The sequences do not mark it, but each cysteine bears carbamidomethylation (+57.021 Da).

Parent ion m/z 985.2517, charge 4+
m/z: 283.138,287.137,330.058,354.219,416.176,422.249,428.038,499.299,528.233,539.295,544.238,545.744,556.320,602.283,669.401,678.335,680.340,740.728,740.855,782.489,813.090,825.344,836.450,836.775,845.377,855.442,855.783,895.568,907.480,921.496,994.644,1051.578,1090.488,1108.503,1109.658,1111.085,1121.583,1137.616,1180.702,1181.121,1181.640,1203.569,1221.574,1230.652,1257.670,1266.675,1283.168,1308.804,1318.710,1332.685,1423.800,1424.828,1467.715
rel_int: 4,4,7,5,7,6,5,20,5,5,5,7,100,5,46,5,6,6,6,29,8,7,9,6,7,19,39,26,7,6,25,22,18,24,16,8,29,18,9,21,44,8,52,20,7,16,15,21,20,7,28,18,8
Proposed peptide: SAQEQGKDYTIWAVSGDSVQNHIDKADVLLLGPQVR
Confidence in the match: good
Competing matches: n/a
Modifications: none
Calculated monoisotopic mass: 3936.9970 Da
Precursor mass error: -4.9 ppm
Intensity explained: 63%
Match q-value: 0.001
Protein's organism: Bacillus subtilis
Neutral mass: 3936.978 Da
Annotated peaks: 556.320 y5; 1221.574 b11; 669.401 y6; 782.489 y7; 1423.800 y13; 895.568 y8; 994.644 y9; 1108.503 b10; 1051.578 y19 2+; 1181.121 y22 2+; 1308.804 y12; 499.299 y4; 1230.652 y23 2+; 1090.488 b10-H2O; 1137.616 y21 2+; 1109.658 y10; 1180.702 y11; 1203.569 b11-H2O; 1257.670 y24-NH3 2+; 416.176 b4; 545.744 b10-H2O 2+; 539.295 y5-NH3; 602.283 b11-H2O 2+; 544.238 b5; 283.138 GPQ internal; 287.137 b3

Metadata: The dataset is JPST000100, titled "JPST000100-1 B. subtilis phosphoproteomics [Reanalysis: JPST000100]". Sample origin: Bacillus subtilis. Recorded for this sample: extract: phosphopeptide enrichment. The proteins were cleaved with trypsin. Recorded on TripleTOF 5600.